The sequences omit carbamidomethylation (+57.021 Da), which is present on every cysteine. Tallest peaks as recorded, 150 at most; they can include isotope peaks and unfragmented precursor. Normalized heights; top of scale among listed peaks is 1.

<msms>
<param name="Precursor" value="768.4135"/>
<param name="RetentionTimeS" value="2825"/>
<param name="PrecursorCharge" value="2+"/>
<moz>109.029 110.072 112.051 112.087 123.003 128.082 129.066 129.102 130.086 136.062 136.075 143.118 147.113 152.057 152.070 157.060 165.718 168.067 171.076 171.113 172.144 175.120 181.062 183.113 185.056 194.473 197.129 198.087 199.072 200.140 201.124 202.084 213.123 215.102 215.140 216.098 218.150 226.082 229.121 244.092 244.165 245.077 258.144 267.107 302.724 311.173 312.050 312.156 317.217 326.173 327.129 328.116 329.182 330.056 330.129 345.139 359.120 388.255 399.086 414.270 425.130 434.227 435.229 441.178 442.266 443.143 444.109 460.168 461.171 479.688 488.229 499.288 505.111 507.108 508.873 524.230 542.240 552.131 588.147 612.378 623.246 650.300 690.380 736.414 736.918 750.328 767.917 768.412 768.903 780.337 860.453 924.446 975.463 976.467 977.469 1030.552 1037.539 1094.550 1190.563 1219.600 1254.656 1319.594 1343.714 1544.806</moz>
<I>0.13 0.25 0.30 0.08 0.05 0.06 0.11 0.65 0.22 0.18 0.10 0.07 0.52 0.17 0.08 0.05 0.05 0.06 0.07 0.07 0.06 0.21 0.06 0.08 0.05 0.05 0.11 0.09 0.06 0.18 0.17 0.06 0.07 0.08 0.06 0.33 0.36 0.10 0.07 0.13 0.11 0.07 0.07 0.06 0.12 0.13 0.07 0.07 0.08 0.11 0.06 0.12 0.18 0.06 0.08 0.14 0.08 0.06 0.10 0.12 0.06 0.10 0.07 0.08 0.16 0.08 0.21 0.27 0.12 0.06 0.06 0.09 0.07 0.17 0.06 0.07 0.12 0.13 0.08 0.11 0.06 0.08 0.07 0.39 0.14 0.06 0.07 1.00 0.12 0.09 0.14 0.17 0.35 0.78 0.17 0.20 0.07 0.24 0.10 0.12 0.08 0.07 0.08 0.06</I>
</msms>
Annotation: 147.113 y1, 218.150 y2, 317.217 y3, 388.255 y4, 690.380 y8, 924.446 y10, 1037.539 y11, 1094.550 y12, 200.140 b2, 329.182 b3, 442.266 b4, 499.288 b5, 612.378 b6, 1219.600 b13, 129.102 y1-H2O, 130.086 y1-NH3, 201.124 y2-NH3, 860.453 y10-CH4SO, 1030.552 y12-CH4SO, 1343.714 y15-CH4SO, 183.113 b2-NH3, 311.173 b3-H2O, 312.156 b3-NH3, 172.144 a2, 414.270 a4, 736.414 precursor-CH4SO++, 768.412 precursor++, 202.084 int(GSG), 258.144 int(GIS), 736.918 precursor-CH4SO++ M+1
Likeliest peptide: KAEIGISM(ox)GSGTAVAK (confident, 99%)
PTMs: oxidation on M8; Molecular formula: C64H114N18O23S; Error: +6.5 ppm; Matched intensity: 42%; Backbone bonds with an ion: 10 of 15; Organism: Caenorhabditis elegans

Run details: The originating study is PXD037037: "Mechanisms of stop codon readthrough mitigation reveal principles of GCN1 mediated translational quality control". The study's record names Caenorhabditis elegans and Homo sapiens. The protease used was trypsin. Measured on Q Exactive HF (HCD).